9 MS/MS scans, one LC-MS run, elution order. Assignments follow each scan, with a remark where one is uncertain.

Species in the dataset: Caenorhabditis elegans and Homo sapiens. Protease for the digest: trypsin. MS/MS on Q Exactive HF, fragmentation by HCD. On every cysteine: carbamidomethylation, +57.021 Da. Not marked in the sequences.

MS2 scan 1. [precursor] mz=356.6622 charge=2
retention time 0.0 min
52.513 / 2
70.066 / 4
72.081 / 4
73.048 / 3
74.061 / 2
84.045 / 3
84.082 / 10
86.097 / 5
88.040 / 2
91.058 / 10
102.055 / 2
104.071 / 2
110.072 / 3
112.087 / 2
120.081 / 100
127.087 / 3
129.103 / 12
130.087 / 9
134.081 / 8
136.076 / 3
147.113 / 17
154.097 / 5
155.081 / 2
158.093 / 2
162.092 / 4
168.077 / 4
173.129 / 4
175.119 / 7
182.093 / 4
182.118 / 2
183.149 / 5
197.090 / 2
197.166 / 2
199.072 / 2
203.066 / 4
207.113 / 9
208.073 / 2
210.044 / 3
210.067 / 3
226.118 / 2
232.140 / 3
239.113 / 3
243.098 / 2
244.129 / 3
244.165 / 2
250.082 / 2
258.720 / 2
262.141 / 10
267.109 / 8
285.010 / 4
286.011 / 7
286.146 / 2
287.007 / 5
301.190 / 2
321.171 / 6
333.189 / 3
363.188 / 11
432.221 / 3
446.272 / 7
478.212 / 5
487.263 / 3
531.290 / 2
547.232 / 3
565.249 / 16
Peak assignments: none made
Candidates: no confident match

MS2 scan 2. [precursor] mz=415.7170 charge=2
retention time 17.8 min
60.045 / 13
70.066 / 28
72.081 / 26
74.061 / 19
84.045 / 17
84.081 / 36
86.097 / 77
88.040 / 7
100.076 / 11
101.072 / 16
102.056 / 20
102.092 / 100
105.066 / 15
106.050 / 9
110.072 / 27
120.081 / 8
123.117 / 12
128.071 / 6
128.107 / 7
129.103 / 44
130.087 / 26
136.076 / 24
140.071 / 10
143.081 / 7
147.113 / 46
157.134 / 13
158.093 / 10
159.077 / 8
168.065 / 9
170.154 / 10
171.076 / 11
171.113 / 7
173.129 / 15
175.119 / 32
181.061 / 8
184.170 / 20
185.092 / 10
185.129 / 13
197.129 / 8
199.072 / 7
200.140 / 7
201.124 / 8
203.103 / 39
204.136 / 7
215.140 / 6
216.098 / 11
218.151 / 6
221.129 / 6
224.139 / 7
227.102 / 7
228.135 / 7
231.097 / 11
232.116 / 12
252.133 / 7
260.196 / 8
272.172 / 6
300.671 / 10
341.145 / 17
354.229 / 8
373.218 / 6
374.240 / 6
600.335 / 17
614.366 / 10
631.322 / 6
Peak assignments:
147.113: y1
260.196: y2
374.240: y3
600.335: y5
300.671: y5++
231.097: b2
129.103: y1-H2O
130.087: y1-NH3
74.061: a1
203.103: a2
341.145: internal-PEN
70.066: immonium P
84.045: immonium E-H2O
84.081: immonium K-NH3
86.097: immonium L/I
102.056: immonium E
Candidates:
1) TEPENIK - 50%

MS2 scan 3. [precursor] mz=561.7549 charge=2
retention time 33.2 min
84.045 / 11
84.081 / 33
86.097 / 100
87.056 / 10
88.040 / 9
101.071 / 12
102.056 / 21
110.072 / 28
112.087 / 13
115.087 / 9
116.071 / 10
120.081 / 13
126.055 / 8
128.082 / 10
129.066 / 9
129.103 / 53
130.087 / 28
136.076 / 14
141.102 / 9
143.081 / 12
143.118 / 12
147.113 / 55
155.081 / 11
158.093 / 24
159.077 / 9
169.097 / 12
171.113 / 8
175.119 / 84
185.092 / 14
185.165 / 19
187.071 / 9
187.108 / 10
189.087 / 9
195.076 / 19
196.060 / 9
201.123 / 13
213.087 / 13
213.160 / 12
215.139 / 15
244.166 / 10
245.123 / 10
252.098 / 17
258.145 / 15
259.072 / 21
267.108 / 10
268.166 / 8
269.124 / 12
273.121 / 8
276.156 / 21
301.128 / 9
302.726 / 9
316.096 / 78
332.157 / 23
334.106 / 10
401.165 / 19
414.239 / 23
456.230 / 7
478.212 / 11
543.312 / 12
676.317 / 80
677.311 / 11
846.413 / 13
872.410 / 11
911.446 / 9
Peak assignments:
147.113: y1
276.156: y2
478.212: y4
676.317: y6
846.413: y8
334.106: b3
129.103: y1-H2O
130.087: y1-NH3
258.145: y2-H2O
213.087: b2-CH4SO
259.072: b2-H2O
316.096: b3-H2O
102.056: a1
268.166: internal-GLP
401.165: internal-PTSD
84.045: immonium E-H2O
84.081: immonium K-NH3
86.097: immonium L/I
88.040: immonium D
Candidates:
1) EM[Oxidation]GLPTSDEK - 95%
Calculated monoisotopic mass: 1121.4911 Da
Matched intensity: 49%
Bond coverage: 6 of 9
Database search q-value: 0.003
From protein: Nuclear migration protein nudC (nud-1, G5EE74)
Residues whose order the peaks leave open: E1-M2, P5-T6, S7-D8

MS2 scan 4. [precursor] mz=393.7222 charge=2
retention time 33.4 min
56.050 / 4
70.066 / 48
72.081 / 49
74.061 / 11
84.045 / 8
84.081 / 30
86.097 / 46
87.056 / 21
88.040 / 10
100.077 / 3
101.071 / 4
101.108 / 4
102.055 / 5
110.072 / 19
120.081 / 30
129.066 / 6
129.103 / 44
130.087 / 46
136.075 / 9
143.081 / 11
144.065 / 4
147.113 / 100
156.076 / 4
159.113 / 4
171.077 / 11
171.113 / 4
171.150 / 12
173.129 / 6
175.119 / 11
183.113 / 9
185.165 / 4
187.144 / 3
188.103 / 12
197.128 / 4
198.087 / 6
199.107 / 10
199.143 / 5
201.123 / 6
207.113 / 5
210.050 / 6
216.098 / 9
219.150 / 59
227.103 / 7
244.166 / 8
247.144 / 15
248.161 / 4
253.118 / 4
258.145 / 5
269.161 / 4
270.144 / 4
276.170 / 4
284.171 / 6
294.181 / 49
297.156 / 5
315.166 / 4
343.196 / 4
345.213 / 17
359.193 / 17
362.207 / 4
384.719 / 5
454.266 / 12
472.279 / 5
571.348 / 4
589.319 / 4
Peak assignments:
147.113: y1
359.193: y3
472.279: y4
571.348: y5
216.098: b2
315.166: b3
129.103: y1-H2O
130.087: y1-NH3
454.266: y4-H2O
198.087: b2-H2O
297.156: b3-H2O
188.103: a2
384.719: prec-H2O++
70.066: immonium P
72.081: immonium V
84.045: immonium Q-NH3
84.081: immonium K-NH3
86.097: immonium L/I
88.040: immonium D
101.071: immonium Q
101.108: immonium K
Candidates:
1) SQVLPDK - 25%

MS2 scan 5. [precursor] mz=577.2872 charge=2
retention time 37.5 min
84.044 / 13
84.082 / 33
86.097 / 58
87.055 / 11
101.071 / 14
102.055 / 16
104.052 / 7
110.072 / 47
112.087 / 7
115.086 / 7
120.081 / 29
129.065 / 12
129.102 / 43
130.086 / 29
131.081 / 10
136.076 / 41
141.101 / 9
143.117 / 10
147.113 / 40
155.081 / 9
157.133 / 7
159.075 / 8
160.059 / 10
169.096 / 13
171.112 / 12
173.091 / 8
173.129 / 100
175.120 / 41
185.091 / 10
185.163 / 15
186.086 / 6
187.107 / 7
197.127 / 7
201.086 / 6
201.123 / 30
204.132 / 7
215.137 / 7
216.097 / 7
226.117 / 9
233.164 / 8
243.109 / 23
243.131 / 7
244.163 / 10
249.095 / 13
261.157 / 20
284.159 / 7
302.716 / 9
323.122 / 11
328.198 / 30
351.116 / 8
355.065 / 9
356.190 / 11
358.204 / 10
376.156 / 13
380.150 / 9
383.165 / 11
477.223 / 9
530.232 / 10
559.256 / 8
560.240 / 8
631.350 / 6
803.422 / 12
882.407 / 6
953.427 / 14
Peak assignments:
147.113: y1
261.157: y2
882.407: y7
477.223: y8++
201.123: b2
129.102: y1-H2O
130.086: y1-NH3
173.129: a2
244.163: a3
131.081: internal-AS-CO
159.075: internal-AS
383.165: internal-ASSH
84.082: immonium K-NH3
86.097: immonium L/I
87.055: immonium N
110.072: immonium H
120.081: immonium F
136.076: immonium Y
Candidates:
1) SIASSHFYNK - 30%

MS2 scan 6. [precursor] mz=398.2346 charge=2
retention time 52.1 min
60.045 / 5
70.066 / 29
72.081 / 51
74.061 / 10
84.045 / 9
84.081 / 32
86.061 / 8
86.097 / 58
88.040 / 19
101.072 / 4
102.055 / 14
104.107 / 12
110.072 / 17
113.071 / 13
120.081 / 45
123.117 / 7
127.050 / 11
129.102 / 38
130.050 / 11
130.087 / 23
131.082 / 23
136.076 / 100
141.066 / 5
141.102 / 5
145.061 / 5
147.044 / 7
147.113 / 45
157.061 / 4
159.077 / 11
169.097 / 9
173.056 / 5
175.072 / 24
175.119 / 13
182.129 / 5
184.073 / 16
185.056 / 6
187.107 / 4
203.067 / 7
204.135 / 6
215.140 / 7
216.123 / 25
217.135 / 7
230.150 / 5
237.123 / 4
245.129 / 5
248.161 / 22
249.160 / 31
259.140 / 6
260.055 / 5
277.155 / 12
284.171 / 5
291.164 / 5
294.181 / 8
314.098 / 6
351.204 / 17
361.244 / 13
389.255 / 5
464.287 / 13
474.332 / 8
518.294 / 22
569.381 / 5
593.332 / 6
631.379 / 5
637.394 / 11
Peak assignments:
147.113: y1
248.161: y2
361.244: y3
474.332: y4
637.394: y5
159.077: b2
129.102: y1-H2O
130.087: y1-NH3
230.150: y2-H2O
141.066: b2-H2O
131.082: a2
74.061: immonium T
84.081: immonium K-NH3
86.097: immonium L/I
136.076: immonium Y
Candidates:
1) GTYLLTK - 90%
Calculated monoisotopic mass: 794.4538 Da
Matched intensity: 41%
Bond coverage: 5 of 6
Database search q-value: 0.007
From protein: Hydroxysteroid dehydrogenase-like protein 2 (dhs-18, Q18639)
Residues whose order the peaks leave open: G1-T2

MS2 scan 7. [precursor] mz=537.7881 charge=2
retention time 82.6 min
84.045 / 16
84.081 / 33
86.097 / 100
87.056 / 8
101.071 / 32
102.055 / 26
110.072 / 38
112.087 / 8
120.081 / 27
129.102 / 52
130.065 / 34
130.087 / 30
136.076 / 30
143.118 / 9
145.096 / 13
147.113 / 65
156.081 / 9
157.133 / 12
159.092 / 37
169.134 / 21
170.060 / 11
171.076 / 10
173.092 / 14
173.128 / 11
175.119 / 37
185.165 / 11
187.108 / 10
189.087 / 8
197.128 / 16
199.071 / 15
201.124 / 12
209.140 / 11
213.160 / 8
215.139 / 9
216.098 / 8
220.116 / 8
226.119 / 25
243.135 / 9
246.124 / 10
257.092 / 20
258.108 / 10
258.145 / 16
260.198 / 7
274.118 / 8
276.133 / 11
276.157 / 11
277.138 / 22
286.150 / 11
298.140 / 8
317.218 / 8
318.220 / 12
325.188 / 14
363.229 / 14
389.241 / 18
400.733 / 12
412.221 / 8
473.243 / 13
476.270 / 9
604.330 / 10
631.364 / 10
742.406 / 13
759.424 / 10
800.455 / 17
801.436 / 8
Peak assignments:
147.113: y1
276.157: y2
389.241: y3
631.364: y5
759.424: y6
129.102: y1-H2O
130.087: y1-NH3
258.145: y2-H2O
742.406: y6-NH3
199.071: b2-H2O
298.140: b3-H2O
102.055: a1
189.087: a2
84.045: immonium E-H2O
84.081: immonium K-NH3
86.097: immonium L/I
101.071: immonium Q
Candidates:
1) ESVQEILEK - 90%
Calculated monoisotopic mass: 1073.5605 Da
Matched intensity: 40%
Bond coverage: 5 of 8
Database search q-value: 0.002
From protein: Twitchin (unc-22, Q23551)
Residues whose order the peaks leave open: E1-V3, E5-I6

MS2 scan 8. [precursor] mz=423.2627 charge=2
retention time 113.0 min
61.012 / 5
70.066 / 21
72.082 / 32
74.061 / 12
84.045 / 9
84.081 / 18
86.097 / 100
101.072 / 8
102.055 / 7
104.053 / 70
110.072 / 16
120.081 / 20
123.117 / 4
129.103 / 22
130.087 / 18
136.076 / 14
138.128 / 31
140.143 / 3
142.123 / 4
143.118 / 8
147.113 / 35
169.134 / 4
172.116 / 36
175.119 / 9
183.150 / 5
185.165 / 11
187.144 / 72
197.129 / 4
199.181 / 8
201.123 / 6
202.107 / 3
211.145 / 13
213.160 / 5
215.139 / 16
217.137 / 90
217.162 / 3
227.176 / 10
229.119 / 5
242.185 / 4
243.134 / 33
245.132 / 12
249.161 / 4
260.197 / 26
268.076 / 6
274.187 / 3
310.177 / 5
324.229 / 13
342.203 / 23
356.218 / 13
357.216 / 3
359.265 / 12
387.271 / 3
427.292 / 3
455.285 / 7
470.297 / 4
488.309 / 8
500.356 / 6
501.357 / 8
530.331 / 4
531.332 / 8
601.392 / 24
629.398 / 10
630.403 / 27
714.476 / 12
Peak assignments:
147.113: y1
260.197: y2
359.265: y3
488.309: y4
601.392: y5
714.476: y6
245.132: b2
129.103: y1-H2O
130.087: y1-NH3
242.185: y2-H2O
470.297: y4-H2O
217.137: a2
185.165: internal-VL-CO
199.181: internal-LL-CO
201.123: internal-EV-CO
213.160: internal-VL
215.139: internal-LE-CO
227.176: internal-LL
229.119: internal-EV
243.134: internal-LE
342.203: internal-LEV
356.218: internal-LLE
455.285: internal-LLEV
72.082: immonium V
84.045: immonium E-H2O
84.081: immonium K-NH3
86.097: immonium L/I
102.055: immonium E
104.053: immonium M
Candidates:
1) MLLEVLK - 95%
Calculated monoisotopic mass: 844.5092 Da
Matched intensity: 62%
Bond coverage: 6 of 6
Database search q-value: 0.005
From protein: WD_REPEATS_REGION domain-containing protein (CELE_Y45F10D.7, O62477)
Residues whose order the peaks leave open: none

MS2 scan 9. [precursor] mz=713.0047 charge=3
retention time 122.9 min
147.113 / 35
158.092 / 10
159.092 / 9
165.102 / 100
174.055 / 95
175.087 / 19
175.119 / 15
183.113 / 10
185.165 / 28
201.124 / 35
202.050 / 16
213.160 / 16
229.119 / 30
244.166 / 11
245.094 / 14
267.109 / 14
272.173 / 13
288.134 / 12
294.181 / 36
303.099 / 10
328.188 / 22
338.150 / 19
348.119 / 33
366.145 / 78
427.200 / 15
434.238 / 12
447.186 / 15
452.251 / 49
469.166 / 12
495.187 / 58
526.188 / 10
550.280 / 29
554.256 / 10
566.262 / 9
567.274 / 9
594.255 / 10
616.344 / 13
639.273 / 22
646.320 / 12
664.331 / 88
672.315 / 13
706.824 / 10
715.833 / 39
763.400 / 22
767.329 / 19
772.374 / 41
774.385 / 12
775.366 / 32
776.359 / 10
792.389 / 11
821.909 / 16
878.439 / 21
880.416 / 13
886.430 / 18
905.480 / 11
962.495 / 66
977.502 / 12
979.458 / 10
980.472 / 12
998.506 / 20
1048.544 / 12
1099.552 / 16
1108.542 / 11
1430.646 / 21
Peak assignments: none made
Candidates: no peptide assigned